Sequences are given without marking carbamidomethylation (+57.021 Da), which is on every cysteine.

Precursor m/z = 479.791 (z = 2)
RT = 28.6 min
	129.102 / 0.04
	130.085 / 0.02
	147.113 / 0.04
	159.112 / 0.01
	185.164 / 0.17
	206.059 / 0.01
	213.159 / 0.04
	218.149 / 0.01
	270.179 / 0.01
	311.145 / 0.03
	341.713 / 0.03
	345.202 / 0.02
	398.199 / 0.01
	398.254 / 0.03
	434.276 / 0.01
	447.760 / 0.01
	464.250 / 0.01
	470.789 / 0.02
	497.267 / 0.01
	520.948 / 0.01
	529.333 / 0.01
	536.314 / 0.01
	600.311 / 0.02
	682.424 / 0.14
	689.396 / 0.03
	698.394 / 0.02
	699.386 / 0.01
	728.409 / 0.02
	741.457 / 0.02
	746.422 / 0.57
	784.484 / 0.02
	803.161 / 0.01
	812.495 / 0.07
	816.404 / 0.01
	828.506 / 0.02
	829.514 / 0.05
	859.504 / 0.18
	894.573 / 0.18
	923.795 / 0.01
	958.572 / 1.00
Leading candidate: VIGPKGM[Oxidation]LK
Estimated probability: 99%
Not ruled out: -
Formula: C43H79N11O11S
Backbone bonds with an ion: 6 of 8
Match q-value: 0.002
Protein match: Multidrug resistance-associated protein 1 (ABCC1, P33527)
Taxon: Homo sapiens
Order taken from the database: P4-K5, G6-M7
Peak annotations:
147.113,y1 +K
464.250,y4 +GM[Oxidation]L
689.396,y6 +PK
345.202,y6(2+)
746.422,y7 +G
859.504,y8 +I
213.159,b2 +VI
270.179,b3 +G
699.386,b7
129.102,y1-H2O
130.085,y1-NH3
682.424,y7-CH4SO
185.164,a2
470.789,precursor-H2O(2+)
958.572,precursor

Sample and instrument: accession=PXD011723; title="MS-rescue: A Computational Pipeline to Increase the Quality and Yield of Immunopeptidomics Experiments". The sample material stems from Homo sapiens. Experimental condition: strain: Jurkat; material: cells; health: T-cell acute lymphoblastic leukemia; treatment: lysis with sodium deoxycholate; dose: 0.25% (w/v); extract: HLA class I immunoprecipitation (W6/32); fraction: pooled even fractions. Proteolytic digestion was not part of the sample preparation. Spectra were acquired on Orbitrap Fusion Lumos.